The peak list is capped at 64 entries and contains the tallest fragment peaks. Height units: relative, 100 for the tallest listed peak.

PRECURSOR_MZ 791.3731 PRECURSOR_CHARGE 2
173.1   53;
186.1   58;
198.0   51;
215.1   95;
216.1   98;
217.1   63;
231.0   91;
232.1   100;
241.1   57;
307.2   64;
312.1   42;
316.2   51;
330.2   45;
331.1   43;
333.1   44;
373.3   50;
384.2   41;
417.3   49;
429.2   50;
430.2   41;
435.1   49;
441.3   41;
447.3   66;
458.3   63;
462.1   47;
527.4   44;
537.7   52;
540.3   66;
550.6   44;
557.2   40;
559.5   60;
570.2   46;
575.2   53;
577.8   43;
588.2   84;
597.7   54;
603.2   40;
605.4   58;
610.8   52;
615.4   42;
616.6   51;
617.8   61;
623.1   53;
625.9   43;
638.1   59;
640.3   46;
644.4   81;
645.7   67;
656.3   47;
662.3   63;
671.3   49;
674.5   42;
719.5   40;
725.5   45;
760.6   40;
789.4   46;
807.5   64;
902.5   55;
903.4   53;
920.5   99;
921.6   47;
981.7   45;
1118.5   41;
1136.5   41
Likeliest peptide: EEGFKTDISQGGTNV
Confidence: very high, 99%
Modified residues: none
Monoisotopic mass: 1580.7318 Da
Organism: Ruminiclostridium cellulolyticum
Specificity: one end was not made by the enzyme
Order taken from the database: E1-G3, F4-D7, S9-Q10, G11-T13, N14-V15
Ions assigned: y2 at 232.1 | b2-H2O at 241.1 | b3 at 316.2 | y5 at 447.3 | y7 at 662.3 | b7 at 807.5 | b8 at 920.5 | b8+i at 921.6

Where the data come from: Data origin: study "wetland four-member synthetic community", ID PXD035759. Experimental condition: organism: Ruminiclostridium cellulolyticum + Desulfovibrio vulgaris + Methanospirillum hungatei + Methanosaeta concilii; strain: H10 + Hildenborough + JF-1 + GP6; material: cells (quad-culture cell pellet); medium: modified VM medium with 10 g/L cellulose. Protease: trypsin. Instrument: LTQ Orbitrap Elite; fragmentation: HCD. Fragment masses are of low resolution, good to about 0.5 m/z.